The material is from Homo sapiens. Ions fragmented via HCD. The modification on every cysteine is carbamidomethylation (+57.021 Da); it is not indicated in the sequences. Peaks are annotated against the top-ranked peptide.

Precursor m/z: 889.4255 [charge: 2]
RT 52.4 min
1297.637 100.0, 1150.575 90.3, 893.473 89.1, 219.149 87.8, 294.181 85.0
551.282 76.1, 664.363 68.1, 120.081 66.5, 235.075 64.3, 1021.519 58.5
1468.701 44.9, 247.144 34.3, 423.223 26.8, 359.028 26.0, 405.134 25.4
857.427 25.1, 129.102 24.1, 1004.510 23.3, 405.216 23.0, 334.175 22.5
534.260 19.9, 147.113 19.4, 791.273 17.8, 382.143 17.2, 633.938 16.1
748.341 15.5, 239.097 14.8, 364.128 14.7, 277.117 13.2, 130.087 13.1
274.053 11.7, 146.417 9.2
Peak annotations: 120.08 imm(F); 129.10 y1-H2O; 130.09 y1-NH3; 147.11 y1; 219.15 a2; 235.08 SM(ox) internal; 247.14 b2; 277.12 FE internal; 294.18 y2; 334.18 b3; 382.14 FSM(ox) internal; 405.22 y3-H2O; 423.22 y3; 534.26 y4-NH3; 551.28 y4; 664.36 y5; 857.43 prec-CH4SO++; 893.47 y7; 1004.51 y8-NH3; 1021.52 y8; 1150.58 y9; 1297.64 y10
Top hit: VFSM(ox)FEQTQIQEFK
Confidence in the match: 0.99
Modified residues: oxidation on M4; Elemental formula: C81H120N18O25S; Calculated monoisotopic mass: 1776.8393 Da; Precursor mass error: -1.6 ppm; Bonds covered: 11 of 13; Protein: Myosin regulatory light chain 2, ventricular/cardiac muscle isoform (MYL2, P10916); Position in protein: 17-30; Protein's organism: Homo sapiens; Measured neutral mass: 1776.836 Da; Residues whose order the peaks leave open: V1-F2, T8-Q9